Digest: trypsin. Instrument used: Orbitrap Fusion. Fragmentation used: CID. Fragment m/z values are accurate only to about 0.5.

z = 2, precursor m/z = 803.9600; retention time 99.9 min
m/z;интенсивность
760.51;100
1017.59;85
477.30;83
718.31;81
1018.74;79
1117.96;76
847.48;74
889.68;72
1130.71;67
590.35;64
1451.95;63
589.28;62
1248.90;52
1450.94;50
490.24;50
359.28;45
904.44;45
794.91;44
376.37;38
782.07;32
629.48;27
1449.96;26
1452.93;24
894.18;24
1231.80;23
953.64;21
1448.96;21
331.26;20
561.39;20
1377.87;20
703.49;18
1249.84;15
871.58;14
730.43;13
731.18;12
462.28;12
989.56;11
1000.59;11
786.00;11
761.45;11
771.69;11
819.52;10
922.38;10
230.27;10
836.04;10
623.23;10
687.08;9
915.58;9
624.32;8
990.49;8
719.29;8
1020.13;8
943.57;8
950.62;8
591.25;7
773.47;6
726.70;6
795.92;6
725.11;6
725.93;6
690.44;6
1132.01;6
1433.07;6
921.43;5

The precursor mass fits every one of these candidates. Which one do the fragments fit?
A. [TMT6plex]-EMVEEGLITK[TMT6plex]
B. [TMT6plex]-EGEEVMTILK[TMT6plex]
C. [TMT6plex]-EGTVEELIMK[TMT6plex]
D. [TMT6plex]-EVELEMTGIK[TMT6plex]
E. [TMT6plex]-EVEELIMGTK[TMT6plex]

Answer: A
Match counts for b and y ions: 18 for A, 7 for B, 4 for C, 5 for D and 7 for E.

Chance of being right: 99%
Peaks accounted for:
760.51  y5
1017.59  b7
477.30  y2
718.31  b4
1117.96  y8
847.48  b5
889.68  y6
1130.71  b8
590.35  y3
589.28  b3
1248.90  y9
490.24  b2
359.28  b1
904.44  b6
794.91  parent-18^2+
376.37  y1
1231.80  b9
331.26  a1
561.39  a3
703.49  y4
1249.84  y9 13C
871.58  y6-18
462.28  a2
989.56  a7
1000.59  y7-18 or b7-17
761.45  y5 13C
819.52  a5
719.29  b4 13C
591.25  y3 13C
690.44  a4